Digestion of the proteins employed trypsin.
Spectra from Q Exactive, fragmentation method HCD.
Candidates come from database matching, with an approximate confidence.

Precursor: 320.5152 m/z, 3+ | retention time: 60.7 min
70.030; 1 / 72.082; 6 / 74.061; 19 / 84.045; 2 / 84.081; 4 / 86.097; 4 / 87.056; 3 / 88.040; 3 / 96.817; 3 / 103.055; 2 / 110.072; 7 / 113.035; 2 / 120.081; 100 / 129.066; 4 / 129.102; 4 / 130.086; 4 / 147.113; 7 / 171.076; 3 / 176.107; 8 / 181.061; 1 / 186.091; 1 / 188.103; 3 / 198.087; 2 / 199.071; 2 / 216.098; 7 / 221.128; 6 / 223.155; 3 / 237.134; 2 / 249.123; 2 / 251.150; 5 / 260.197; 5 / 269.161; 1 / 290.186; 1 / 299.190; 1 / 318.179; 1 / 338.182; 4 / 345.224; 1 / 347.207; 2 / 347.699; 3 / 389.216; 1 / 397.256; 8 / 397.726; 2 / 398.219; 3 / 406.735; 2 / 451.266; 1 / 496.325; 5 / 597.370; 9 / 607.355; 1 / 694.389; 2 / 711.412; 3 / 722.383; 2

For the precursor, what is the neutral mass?
958.524 Da = 3 × (m/z − 1.00728).

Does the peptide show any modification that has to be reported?
No, none.

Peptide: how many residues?
The peptide has 8 residues.

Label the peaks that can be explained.
147.113 y1
74.061 y1²⁺
260.197 y2
397.256 y3
496.325 y4
597.370 y5
299.190 y5²⁺
711.412 y6
406.735 y7²⁺
249.123 b2
129.102 y1-H2O
130.086 y1-NH3
290.186 y5-H2O²⁺
694.389 y6-NH3
347.207 y6-H2O²⁺
347.699 y6-NH3²⁺
397.726 y7-H2O²⁺
398.219 y7-NH3²⁺
221.128 a2
188.103 TN-CO internal
198.087 TN-H2O internal
216.098 TN internal
223.155 HI-CO internal
237.134 VH internal
251.150 HI internal
338.182 TVH internal
451.266 TVHI internal
72.082 V immonium
84.081 K-NH3 immonium
86.097 L/I immonium
87.056 N immonium
110.072 H immonium
120.081 F immonium

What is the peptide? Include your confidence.
FTNTVHIK
Probability: 99%
Alternative assignments: none found

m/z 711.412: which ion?
m/z 711.412 is identified as y6, representing the last 6 residues (NTVHIK), charge 1+.